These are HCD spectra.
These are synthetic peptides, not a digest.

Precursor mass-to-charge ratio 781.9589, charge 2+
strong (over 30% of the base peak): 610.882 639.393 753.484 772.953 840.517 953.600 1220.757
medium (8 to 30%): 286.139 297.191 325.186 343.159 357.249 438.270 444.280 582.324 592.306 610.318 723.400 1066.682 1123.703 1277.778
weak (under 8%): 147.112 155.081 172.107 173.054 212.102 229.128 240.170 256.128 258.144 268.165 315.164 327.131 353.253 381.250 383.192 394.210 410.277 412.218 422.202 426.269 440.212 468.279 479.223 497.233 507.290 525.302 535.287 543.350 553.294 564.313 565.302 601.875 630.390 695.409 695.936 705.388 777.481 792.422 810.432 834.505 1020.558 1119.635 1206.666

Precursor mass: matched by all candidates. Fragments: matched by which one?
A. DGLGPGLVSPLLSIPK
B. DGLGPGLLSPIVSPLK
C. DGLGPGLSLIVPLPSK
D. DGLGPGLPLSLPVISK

DGLGPGLLSPIVSPLK, option B. Matched b and y fragment ions: 19 for A, 24 for B, 19 for C and 17 for D.

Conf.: 99%
Marked peaks: 610.882 is y12++, 953.600 is y9+, 840.517 is y8+, 639.393 is y13++, 753.484 is y7+, 1220.757 is y12+, 772.953 is parent-H2O++, 444.280 is y4+, 1277.778 is y13+, 610.318 is b7+, 357.249 is y3+, 1123.703 is y11+, 592.306 is b7-H2O+, 1066.682 is y10+, 343.159 is b4+, 286.139 is b3+, 723.400 is b8+, 325.186 is internal GLGP, 582.324 is a7+, 268.165 is internal LGP, 440.212 is b5+, 705.388 is b8-H2O+, 630.390 is y13-H2O++, 695.936 is y14++, 543.350 is y5+, 479.223 is b6-H2O+, 810.432 is b9+, 497.233 is b6+, 468.279 is internal PGLLS, 381.250 is internal PGLL, 212.102 is internal GPG, 792.422 is b9-H2O+, 422.202 is b5-H2O+, 155.081 is internal GP, 695.409 is a8+, 601.875 is y12-H2O++, 1119.635 is b12+, 258.144 is a3+, 147.112 is y1+, 412.218 is a5+, 315.164 is a4+, 1206.666 is b13+, 173.054 is b2+, 426.269 is y4-H2O+